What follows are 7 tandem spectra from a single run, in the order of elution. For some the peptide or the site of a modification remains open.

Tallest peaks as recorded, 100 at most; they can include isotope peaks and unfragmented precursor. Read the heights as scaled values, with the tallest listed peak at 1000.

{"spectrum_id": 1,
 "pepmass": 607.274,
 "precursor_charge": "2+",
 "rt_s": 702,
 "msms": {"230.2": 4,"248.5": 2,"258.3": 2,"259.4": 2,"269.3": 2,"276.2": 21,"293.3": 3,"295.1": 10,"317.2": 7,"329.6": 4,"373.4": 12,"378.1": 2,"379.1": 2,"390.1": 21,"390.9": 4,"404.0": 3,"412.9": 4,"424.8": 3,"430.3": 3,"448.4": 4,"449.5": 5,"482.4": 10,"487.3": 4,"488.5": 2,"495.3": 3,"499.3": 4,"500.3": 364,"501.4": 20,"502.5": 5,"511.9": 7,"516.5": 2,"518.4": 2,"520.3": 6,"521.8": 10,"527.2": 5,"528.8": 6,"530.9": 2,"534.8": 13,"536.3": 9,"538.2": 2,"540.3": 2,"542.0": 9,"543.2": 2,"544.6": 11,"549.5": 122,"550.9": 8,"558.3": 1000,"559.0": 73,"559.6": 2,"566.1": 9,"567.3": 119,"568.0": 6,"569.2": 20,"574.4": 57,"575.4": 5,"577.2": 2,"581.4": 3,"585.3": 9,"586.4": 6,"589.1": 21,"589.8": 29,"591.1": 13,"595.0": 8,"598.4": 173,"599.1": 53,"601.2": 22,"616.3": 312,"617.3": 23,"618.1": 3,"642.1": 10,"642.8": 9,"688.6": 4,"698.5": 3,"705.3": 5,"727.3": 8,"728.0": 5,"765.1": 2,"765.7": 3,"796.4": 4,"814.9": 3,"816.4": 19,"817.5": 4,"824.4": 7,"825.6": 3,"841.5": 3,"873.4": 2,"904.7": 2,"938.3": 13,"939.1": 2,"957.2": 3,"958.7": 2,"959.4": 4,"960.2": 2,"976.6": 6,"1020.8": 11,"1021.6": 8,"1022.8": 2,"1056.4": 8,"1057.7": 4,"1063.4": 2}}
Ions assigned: y2 +TR = 276.2; y3 +N = 390.1; y5 +PE = 616.3; b3-H3PO4 = 500.3; parent-H3PO4(2+) = 558.3; b3-H3PO4 13C = 501.4; y5 13C = 617.3
ID: [TMT6plex]-SNS[Phospho]PENTR
Match confidence: medium, 80%
Competing matches: [TMT6plex]-S[Phospho]NSPENTR - very low, 10%
Taxon: Mus musculus

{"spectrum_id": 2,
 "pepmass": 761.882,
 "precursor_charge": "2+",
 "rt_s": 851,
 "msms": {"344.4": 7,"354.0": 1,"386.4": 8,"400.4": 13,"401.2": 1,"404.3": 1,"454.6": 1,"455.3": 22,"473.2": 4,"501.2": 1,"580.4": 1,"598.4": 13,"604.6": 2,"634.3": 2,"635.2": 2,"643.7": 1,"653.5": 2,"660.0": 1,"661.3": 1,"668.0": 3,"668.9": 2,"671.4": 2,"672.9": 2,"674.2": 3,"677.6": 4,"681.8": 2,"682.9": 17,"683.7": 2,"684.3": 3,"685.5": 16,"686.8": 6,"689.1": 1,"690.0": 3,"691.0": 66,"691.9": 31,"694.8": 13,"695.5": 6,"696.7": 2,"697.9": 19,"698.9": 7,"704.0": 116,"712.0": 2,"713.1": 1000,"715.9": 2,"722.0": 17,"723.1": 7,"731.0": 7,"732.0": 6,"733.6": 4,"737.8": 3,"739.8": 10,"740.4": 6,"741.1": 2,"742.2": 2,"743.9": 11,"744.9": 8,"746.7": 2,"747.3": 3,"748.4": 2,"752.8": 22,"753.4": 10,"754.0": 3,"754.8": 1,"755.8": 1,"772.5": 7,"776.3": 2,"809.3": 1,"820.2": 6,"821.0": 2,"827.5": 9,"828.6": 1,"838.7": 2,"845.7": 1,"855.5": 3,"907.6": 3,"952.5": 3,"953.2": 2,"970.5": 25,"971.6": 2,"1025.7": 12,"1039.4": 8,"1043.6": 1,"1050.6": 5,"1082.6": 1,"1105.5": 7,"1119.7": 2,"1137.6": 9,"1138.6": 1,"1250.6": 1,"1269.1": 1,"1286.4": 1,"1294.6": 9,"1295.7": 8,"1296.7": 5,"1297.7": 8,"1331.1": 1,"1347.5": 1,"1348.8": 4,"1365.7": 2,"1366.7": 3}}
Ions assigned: y9 = 970.5; b2-H3PO4 = 455.3; b4-H3PO4 = 653.5; parent-H3PO4(2+) = 713.1; parent-H2O(2+) = 752.8; y9 13C = 971.6
ID: [TMT6plex]-RS[Phospho]PTSSPTPQR
Match confidence: fairly high, 85%
Modified residues: a TMT 6/10/11-plex tag on the N-terminus and phosphorylation on S2; Calculated mass: 1521.7504 Da; Cleavages seen: 1 of 10; Taxon: Mus musculus

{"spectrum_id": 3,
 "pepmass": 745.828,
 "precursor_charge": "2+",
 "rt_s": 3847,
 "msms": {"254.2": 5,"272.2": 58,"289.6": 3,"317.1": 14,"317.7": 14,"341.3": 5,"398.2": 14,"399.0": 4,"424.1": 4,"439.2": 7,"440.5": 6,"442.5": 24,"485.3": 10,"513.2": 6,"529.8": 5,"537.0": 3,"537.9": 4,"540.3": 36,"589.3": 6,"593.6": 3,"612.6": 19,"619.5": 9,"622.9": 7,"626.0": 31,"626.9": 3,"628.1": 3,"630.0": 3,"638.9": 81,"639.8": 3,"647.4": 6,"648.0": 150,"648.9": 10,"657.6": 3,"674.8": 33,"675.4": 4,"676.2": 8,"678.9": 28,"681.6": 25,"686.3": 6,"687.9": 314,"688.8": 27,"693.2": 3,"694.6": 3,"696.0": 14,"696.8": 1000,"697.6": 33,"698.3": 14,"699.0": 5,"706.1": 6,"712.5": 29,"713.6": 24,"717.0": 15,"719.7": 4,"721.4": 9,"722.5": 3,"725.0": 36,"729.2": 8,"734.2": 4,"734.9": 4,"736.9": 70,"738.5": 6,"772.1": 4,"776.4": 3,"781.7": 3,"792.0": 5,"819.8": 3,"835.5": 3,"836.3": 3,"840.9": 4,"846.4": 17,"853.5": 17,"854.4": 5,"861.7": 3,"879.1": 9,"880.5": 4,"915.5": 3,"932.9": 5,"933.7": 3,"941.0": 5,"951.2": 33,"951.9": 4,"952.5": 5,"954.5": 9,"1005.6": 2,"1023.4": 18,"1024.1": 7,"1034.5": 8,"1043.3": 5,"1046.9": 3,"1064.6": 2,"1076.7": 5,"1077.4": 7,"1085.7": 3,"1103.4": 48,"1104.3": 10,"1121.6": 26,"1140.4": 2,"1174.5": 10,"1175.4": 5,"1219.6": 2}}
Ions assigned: y2 +PR = 272.2; y4 +TS[Phospho] = 540.3; y6 +GD = 712.5; y4-H3PO4 = 442.5; b5-H3PO4 = 681.6; b9-H3PO4 = 1121.6; parent-H3PO4(2+) = 696.8; parent-H2O(2+) = 736.9
ID: [TMT6plex]-SPVVS[Phospho]GDTS[Phospho]PR
Match confidence: medium, 80%
Competing matches: [TMT6plex]-S[Phospho]PVVSGDTS[Phospho]PR - very low, 10%; [TMT6plex]-SPVVS[Phospho]GDT[Phospho]SPR - very low, 5%
Taxon: Mus musculus

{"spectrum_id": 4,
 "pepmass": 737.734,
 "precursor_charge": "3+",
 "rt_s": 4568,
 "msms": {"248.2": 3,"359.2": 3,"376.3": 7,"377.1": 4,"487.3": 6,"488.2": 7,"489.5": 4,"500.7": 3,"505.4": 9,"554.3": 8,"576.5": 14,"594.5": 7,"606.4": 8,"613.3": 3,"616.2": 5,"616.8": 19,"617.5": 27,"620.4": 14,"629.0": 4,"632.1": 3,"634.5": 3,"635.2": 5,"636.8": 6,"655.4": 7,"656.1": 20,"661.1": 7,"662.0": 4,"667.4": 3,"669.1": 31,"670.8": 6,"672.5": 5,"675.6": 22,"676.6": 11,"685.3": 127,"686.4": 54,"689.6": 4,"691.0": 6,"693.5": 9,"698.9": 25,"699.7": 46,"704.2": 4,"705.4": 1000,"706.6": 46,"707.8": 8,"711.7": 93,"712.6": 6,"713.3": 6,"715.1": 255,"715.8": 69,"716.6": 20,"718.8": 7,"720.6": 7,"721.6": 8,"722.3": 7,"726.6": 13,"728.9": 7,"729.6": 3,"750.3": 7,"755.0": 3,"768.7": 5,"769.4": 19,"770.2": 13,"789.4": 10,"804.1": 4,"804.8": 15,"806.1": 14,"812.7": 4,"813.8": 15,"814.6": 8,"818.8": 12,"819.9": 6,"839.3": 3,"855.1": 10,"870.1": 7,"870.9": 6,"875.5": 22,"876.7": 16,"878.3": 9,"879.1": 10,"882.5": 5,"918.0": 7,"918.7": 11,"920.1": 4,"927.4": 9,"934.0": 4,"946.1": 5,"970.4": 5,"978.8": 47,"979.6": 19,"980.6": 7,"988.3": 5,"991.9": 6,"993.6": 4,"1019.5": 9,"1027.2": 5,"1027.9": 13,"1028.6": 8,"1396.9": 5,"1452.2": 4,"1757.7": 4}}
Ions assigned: y4 = 675.6; y6 +AE = 875.5; y9(2+) +PVK[TMT6plex] = 715.1; b7(2+) = 669.1; b4-H3PO4 = 685.3; parent-H3PO4(3+) = 705.4; y4 13C = 676.6; b4-H3PO4 13C = 686.4; y6 13C = 876.7
ID: [TMT6plex]-EEQS[Phospho]PVK[TMT6plex]AEVAEK[TMT6plex]
Match confidence: high, 99%
Modified residues: a TMT 6/10/11-plex tag on the N-terminus, phosphorylation on S4, a TMT 6/10/11-plex tag on K7 and a TMT 6/10/11-plex tag on K13; Calculated mass: 2210.1804 Da; Cleavages seen: 3 of 12; Taxon: Mus musculus

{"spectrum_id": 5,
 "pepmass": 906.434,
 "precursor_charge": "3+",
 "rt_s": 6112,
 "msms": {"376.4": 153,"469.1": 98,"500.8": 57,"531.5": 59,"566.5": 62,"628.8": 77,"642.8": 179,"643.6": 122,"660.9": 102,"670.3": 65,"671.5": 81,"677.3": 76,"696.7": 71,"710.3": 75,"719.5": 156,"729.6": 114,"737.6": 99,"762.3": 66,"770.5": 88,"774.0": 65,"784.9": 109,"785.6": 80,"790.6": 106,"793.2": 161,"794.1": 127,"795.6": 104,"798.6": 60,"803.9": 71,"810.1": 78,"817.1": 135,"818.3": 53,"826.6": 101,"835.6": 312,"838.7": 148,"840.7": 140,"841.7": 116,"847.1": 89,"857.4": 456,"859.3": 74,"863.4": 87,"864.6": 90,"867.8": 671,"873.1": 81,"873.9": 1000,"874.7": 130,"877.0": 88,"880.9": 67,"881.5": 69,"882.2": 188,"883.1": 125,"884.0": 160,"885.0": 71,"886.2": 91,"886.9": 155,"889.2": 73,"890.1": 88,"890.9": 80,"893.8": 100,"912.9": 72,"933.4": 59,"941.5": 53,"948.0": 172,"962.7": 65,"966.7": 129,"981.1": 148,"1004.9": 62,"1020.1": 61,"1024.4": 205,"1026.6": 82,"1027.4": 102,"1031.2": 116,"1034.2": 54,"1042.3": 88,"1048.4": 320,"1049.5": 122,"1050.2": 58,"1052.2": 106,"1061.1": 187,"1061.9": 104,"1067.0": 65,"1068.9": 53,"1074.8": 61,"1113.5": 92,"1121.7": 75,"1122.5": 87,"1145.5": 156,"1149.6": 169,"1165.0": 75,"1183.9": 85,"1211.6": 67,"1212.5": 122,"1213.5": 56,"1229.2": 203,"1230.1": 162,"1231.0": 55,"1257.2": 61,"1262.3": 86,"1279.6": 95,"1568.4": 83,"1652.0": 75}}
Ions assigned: y7 = 793.2; y10 +PGT = 1048.4; y11 +T = 1149.6; y17(2+) = 838.7; y18(2+) +T = 889.2; b7 = 941.5; b8 +T = 1042.3; b14(2+) = 784.9; b15(2+) +T = 835.6; b16(2+) +P = 884.0; y9-H2O = 933.4; b8-H2O = 1024.4; b13-H2O(2+) = 719.5; b15-H2O(2+) = 826.6; b17-H3PO4(2+) = 863.4; b19-H3PO4(2+) = 962.7; y22(2+) or b9-NH3 = 1122.5; parent-H3PO4(3+) = 873.9; y10 13C = 1049.5
ID: [TMT6plex]-SGTST[Phospho]PTTPGSTAITPGTPPSYSSR
Match confidence: low, 55%
Competing matches: [TMT6plex]-SGTS[Phospho]TPTTPGSTAITPGTPPSYSSR - very low, 20%; [TMT6plex]-SGT[Phospho]STPTTPGSTAITPGTPPSYSSR - very low, 10%
Taxon: Mus musculus

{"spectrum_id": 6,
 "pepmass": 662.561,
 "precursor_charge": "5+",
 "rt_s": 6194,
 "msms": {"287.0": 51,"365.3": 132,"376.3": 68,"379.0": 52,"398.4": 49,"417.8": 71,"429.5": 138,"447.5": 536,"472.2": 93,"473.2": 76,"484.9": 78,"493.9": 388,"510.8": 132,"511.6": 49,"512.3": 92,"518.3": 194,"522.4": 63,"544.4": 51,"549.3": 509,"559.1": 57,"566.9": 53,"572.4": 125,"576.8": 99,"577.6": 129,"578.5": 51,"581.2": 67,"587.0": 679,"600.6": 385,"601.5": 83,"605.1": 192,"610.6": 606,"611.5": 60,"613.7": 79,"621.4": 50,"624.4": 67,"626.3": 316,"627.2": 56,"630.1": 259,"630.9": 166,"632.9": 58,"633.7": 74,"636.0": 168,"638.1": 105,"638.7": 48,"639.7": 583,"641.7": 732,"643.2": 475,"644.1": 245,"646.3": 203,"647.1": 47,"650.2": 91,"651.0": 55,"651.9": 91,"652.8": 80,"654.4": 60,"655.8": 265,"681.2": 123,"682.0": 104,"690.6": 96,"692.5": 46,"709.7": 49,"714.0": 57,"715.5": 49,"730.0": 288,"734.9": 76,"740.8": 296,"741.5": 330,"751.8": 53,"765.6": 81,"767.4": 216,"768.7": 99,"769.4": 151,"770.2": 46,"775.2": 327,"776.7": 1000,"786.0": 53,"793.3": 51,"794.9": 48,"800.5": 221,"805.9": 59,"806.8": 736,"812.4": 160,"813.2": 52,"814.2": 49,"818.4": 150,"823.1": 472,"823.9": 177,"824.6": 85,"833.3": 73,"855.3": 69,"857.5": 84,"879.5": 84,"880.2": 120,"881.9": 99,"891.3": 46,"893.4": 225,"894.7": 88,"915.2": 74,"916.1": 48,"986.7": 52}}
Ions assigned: y1 +K[TMT6plex] = 376.3; y3 +PV = 572.4; y6 +PGS[Phospho] = 893.4; y6(2+) = 447.5; y8(2+) +EK[TMT6plex] = 690.6; y10(2+) +AT = 776.7; y15(3+) = 775.2; b2 +[TMT6plex]-LE = 472.2; b3 +Q = 600.6; b5 +EQ = 857.5; b9(2+) = 765.6; b10(2+) +D = 823.1; b11(2+) +I = 879.5; b12(2+) +A = 915.2; parent-H3PO4(5+) = 643.2; b3 13C = 601.5
ID: [TMT6plex]-LEQEQEGEK[TMT6plex]DIATEK[TMT6plex]PGS[Phospho]PVK[TMT6plex]
Match confidence: high, 98%
Modified residues: a TMT 6/10/11-plex tag on the N-terminus, a TMT 6/10/11-plex tag on K9, a TMT 6/10/11-plex tag on K15, phosphorylation on S18 and a TMT 6/10/11-plex tag on K21; Calculated mass: 3307.7724 Da; Cleavages seen: 12 of 20; Taxon: Mus musculus

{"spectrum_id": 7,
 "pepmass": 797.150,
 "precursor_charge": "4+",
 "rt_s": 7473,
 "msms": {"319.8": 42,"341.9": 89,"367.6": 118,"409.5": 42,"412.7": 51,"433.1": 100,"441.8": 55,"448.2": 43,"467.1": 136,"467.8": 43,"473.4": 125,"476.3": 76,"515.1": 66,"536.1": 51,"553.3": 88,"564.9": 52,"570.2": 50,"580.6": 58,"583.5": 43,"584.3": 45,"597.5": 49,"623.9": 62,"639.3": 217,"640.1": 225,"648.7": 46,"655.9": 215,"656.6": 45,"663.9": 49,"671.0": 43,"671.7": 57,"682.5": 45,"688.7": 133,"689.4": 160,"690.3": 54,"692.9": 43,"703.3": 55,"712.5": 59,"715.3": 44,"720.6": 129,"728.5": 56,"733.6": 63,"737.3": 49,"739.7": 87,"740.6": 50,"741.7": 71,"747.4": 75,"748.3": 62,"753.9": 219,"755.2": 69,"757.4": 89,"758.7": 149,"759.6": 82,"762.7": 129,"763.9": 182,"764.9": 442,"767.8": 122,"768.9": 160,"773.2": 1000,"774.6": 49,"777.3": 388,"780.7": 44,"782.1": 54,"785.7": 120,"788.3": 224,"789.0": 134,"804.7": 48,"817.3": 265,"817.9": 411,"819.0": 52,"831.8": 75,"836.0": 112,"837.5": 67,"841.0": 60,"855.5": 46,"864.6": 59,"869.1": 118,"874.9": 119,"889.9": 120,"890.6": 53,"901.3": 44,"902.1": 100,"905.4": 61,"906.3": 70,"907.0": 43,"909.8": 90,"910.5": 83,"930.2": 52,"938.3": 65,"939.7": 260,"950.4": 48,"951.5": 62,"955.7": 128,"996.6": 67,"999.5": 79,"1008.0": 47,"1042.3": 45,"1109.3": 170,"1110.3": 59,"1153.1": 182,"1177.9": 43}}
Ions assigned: y2 +K[TMT6plex]K[TMT6plex] = 733.6; y6(2+) = 553.3; y8(2+) +GD = 639.3; y11(2+) +AEV = 789.0; y12(2+) +G = 817.9; y17(2+) = 1109.3; b9(2+) = 655.9; b10(2+) +E = 720.6; b11(2+) +L = 777.3; a2 = 473.4
ID: [TMT6plex]-RDSLTS[Phospho]PEDELGAEVGDEAGDK[TMT6plex]K[TMT6plex]
Match confidence: low, 55%
Competing matches: [TMT6plex]-RDS[Phospho]LTSPEDELGAEVGDEAGDK[TMT6plex]K[TMT6plex] - very low, 35%; [TMT6plex]-RDSLT[Phospho]SPEDELGAEVGDEAGDK[TMT6plex]K[TMT6plex] - very low, 10%
Taxon: Mus musculus

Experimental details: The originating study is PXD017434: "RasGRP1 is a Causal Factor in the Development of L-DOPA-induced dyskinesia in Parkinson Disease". Derived from Mus musculus. Sample details: material: striatum; treatment: L-DOPA; extract: phosphopeptide enrichment (Fe-NTA). The digesting enzyme was trypsin. MS/MS on Orbitrap Fusion, fragmentation by CID. The fragment scans are low resolution (about ±0.5 m/z).